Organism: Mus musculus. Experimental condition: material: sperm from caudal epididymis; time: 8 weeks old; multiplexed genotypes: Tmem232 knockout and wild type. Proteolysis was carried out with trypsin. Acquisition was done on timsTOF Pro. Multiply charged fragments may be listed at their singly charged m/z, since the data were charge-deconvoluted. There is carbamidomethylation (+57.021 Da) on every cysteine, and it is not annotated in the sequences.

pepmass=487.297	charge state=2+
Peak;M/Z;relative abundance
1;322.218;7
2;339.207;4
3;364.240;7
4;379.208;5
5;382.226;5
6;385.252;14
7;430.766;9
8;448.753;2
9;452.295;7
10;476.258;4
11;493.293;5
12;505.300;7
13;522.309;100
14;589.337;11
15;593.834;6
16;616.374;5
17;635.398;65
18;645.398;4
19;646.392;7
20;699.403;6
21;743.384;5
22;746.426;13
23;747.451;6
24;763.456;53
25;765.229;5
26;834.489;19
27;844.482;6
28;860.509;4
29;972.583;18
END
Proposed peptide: (+26)-LAQIHIPR
Probability: 0.80
Observed mass: 972.579 Da
Assignments:
- 339.207: b3
- 379.208: internal QIH
- 382.226: y6²⁺
- 385.252: y3
- 452.295: b4
- 522.309: y4
- 589.337: b5
- 635.398: y5
- 746.426: y6-NH3
- 763.456: y6
- 834.489: y7